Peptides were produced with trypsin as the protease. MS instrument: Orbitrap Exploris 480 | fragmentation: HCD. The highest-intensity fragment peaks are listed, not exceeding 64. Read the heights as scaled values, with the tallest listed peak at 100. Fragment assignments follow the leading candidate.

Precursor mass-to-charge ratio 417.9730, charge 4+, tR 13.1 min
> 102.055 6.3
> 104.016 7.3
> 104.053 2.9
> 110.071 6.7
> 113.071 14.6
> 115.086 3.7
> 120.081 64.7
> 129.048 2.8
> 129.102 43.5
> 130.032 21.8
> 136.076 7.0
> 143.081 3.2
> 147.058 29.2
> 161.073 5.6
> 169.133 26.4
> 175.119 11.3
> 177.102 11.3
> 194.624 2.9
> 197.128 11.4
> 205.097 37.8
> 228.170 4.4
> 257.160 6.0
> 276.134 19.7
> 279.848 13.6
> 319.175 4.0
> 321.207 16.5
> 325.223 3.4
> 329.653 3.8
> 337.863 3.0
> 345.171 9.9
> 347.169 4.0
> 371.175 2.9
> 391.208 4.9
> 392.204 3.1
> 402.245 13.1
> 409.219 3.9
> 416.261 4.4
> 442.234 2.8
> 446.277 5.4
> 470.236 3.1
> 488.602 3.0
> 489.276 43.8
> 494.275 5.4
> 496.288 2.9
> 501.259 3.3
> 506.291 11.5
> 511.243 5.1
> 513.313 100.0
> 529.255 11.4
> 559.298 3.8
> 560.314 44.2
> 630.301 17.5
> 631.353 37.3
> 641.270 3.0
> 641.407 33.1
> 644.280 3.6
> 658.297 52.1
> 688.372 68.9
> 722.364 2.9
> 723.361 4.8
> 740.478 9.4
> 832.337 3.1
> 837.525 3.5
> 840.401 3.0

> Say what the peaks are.
175.119 y1 +R, 416.261 y4 +GAI, 513.313 y5 +P, 257.160 y5^2+, 641.407 y6 +K, 321.207 y6^2+, 740.478 y7 +V, 837.525 y8 +P, 279.848 y8^3+, 506.291 y9^2+ +C(+71.04), 337.863 y9^3+, 442.234 y12^3+ +PSE, 494.275 y13^3+ +R, 345.171 b3 +GMR, 529.255 b5 +PS, 658.297 b6 +E, 329.653 b6^2+, 832.337 b7 +C(+71.04), 496.288 y5-NH3, 511.243 b5-H2O, 641.270 b6-NH3, 161.073 a2, 501.259 a5, 630.301 a6, 325.223 internal-PVK, 371.175 internal-C(+71.04)PV, 470.236 internal-RPSE, 102.055 imm(E), 104.053 imm(M)

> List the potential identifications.
1. GMRPSEC(+71.04)PVKPGAIR (probable)

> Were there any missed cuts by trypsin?
Count: 0.

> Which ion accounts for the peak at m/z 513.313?
Ion: y5. m/z: 513.313. Corresponds to the last 5 residues (PGAIR), charge 1+.